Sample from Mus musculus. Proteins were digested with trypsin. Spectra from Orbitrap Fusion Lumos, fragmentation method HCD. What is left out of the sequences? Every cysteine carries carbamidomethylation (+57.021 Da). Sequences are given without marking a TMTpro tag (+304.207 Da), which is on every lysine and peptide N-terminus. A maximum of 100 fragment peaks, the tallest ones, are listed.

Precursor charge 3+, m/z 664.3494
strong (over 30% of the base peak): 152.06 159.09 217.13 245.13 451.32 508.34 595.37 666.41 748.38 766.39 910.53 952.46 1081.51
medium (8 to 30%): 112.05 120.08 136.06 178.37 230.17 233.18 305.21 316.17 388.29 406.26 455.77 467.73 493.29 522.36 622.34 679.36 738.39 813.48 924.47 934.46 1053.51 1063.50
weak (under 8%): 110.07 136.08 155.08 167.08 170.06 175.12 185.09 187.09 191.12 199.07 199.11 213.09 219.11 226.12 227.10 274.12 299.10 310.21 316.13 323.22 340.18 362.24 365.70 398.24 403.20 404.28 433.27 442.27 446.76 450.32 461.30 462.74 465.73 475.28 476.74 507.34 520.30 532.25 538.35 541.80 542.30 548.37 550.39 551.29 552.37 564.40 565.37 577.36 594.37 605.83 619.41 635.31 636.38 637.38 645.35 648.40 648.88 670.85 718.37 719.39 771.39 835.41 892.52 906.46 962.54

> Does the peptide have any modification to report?
No, none to report.

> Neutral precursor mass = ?
1990.026 Da, the result of (m/z minus 1.00728) times 3.

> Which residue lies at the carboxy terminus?
K = lysine.

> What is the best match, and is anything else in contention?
{"TSEGSWEPFASGK": 0.99}

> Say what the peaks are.
y3 = 595.37, b5 = 766.39, y4 = 666.41, b7 = 1081.51, W immonium = 159.09, y2 = 508.34, int. PF-CO = 217.13, y1 = 451.32, int. PF = 245.13, y6 = 910.53, b5-H2O = 748.38, b6 = 952.46, cleaved tag = 305.21, b4 = 679.36, y5 = 813.48, b3 = 622.34, F immonium = 120.08, int. PFA = 316.17, a6 = 924.47, b1 = 406.26, y6^2 = 455.77, a5 = 738.39, b6-H2O = 934.46, a7 = 1053.51, b2 = 493.29, b7-H2O = 1063.50, y4-H2O = 648.40, y6-H2O^2 = 446.76, int. WE = 316.13, int. PFAS = 403.20, y3-H2O = 577.36, int. EP = 227.10, int. FA = 219.11, y6-H2O = 892.52, int. EP-CO = 199.11, int. SW = 274.12, int. FA-CO = 191.12, y5-H2O^2 = 398.24, b2-H2O = 475.28

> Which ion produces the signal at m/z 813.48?
The peak at m/z 813.48 is the ion y5, which here means the last 5 residues (FASGK), charge 1+.

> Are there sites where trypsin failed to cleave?
The peptide contains none.

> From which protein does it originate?
Transthyretin (Ttr, P07309), residues 56 to 68.